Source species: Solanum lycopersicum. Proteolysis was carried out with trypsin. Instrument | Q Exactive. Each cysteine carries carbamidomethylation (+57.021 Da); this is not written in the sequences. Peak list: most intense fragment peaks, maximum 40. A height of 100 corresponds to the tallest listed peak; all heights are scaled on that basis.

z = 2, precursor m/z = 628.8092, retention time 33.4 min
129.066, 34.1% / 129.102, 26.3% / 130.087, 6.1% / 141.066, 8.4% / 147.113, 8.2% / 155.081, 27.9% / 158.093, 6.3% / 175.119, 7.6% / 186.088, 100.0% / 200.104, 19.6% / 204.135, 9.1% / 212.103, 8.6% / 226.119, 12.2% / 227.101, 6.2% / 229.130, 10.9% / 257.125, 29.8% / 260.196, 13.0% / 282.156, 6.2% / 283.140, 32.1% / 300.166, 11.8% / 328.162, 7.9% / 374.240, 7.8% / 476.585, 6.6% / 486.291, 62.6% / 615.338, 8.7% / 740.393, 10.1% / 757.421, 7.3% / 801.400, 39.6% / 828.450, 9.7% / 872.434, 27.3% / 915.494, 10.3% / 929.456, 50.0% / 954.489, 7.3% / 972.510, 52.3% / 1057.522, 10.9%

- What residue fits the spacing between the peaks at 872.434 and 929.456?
  It works out to 57.022, which fits glycine (G) (residue mass 57.021).

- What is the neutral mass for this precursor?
  1255.604 Da [(m/z − 1.00728) × 2].

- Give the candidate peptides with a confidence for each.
  GAAGAGAGEEPELK [0.99]

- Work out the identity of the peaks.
  129.066 is b2, 129.102 is y1-H2O, 130.087 is y1-NH3, 147.113 is y1, 186.088 is int(GAG), 200.104 is b3, 227.101 is int(EP), 229.130 is a4, 257.125 is b4, 260.196 is y2, 300.166 is a5, 328.162 is b5, 486.291 is y4, 615.338 is y5, 801.400 is y7, 872.434 is y8, 929.456 is y9, 1057.522 is y11

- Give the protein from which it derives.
  adenine phosphoribosyltransferase (A0A3Q7H1L7), residues 61 to 74.

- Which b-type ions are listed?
  b2, b3, b4 and b5.

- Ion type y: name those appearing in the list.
  y1, y2, y4, y5, y7, y8, y9 and y11.